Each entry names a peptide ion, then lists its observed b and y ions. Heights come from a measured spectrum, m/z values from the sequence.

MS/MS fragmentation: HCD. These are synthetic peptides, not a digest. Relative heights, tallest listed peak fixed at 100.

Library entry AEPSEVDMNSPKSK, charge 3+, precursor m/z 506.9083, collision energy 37
(147.11,8) [y1]
(201.09,69) [b2]
(230.15,3) [y4++]
(234.14,37) [y2]
(273.67,3) [y5++]
(298.14,2) [b3]
(362.24,13) [y3]
(396.21,3) [y7++]
(453.72,10) [y8++]
(459.29,100) [y4]
(503.26,10) [y9++]
(546.32,48) [y5]
(567.78,10) [y10++]
(611.29,15) [y11++]
(659.82,15) [y12++]
(660.37,48) [y6]
(791.41,44) [y7]
(906.43,89) [y8]
(1005.50,45) [y9]
(1134.55,19) [y10]
(1221.58,40) [y11]

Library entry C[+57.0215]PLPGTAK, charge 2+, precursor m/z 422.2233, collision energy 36
(147.11,16) [y1]
(218.15,13) [y2]
(237.14,7) [y5++]
(258.09,8) [b2]
(319.20,9) [y3]
(342.21,1) [y7++]
(371.17,37) [b3]
(376.22,14) [y4]
(473.27,100) [y5]
(525.25,1) [b5]
(586.36,16) [y6]
(683.41,7) [y7]

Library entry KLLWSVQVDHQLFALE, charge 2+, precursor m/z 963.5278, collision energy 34
(148.06,9) [y1]
(242.19,14) [b2]
(261.14,18) [y2]
(355.27,27) [b3]
(479.25,2) [y4]
(541.35,14) [b4]
(603.84,31) [b10++]
(628.38,6) [b5]
(667.86,100) [b11++]
(720.39,3) [y6]
(724.41,45) [b12++]
(727.45,11) [b6]
(797.94,22) [b13++]
(833.46,15) [b14++]
(855.51,7) [b7]
(857.45,5) [y7]
(890.00,3) [b15++]
(954.58,6) [b8]
(972.48,3) [y8]
(1069.60,16) [b9]
(1071.55,2) [y9]
(1199.61,3) [y10]
(1206.66,22) [b10]
(1298.67,2) [y11]
(1334.72,5) [b11]
(1385.71,3) [y12]
(1447.81,2) [b12]

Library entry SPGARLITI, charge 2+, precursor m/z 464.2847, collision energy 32
(132.10,28) [y1]
(185.09,15) [b2]
(233.15,40) [y2]
(235.13,2) [b5++]
(242.11,4) [b3]
(291.67,7) [b6++]
(348.21,5) [b7++]
(398.74,4) [b8++]
(420.77,36) [y8++]
(469.25,10) [b5]
(582.34,22) [b6]
(615.42,5) [y5]
(686.46,10) [y6]
(695.42,35) [b7]
(743.48,100) [y7]
(796.47,19) [b8]
(840.53,9) [y8]

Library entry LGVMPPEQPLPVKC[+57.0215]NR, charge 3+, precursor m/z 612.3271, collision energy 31
(171.11,4) [b2]
(270.18,22) [b3]
(387.21,2) [y6++]
(401.22,2) [b4]
(577.29,2) [y4]
(620.83,1) [y10++]
(669.35,18) [y11++]
(717.88,100) [y12++]
(773.41,9) [y6]
(783.40,8) [y13++]
(861.44,2) [y15++]
(983.55,9) [y8]
(1111.60,1) [y9]
(1337.70,2) [y11]

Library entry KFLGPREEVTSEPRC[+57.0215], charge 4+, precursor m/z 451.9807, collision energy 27
(179.05,11) [y1]
(216.60,16) [y3++]
(272.17,2) [b5++]
(276.17,2) [b2]
(335.15,4) [y2]
(386.55,2) [b10+++]
(414.74,1) [b7++]
(432.20,100) [y3]
(479.26,33) [b8++]
(528.80,35) [b9++]
(542.96,2) [b14+++]
(561.24,9) [y4]
(579.32,15) [b10++]
(622.84,14) [b11++]
(648.28,24) [y5]
(687.36,2) [b12++]
(749.32,3) [y6]
(957.52,2) [b8]
(1056.58,1) [b9]

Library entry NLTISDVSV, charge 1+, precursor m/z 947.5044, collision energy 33
(205.12,11) [y2]
(228.13,100) [b2]
(329.18,66) [b3]
(442.27,9) [b4]
(644.33,9) [b6]
(743.39,7) [b7]
(830.43,5) [b8]

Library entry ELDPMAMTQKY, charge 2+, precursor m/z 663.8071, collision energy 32
(182.08,12) [y1]
(243.13,13) [b2]
(310.18,52) [y2]
(358.16,7) [b3]
(438.23,9) [y3]
(485.23,49) [y8++]
(539.28,39) [y4]
(542.74,2) [y9++]
(657.29,6) [b6]
(670.32,32) [y5]
(741.36,58) [y6]
(872.40,33) [y7]
(969.45,100) [y8]
(1084.48,33) [y9]

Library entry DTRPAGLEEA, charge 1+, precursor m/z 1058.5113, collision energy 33
(217.08,2) [b2]
(373.18,20) [b3]
(541.27,1) [b5]
(598.29,1) [b6]
(686.34,19) [y7]
(711.38,1) [b7]
(840.42,7) [b8]
(842.44,2) [y8]
(943.48,100) [y9]
(969.46,6) [b9]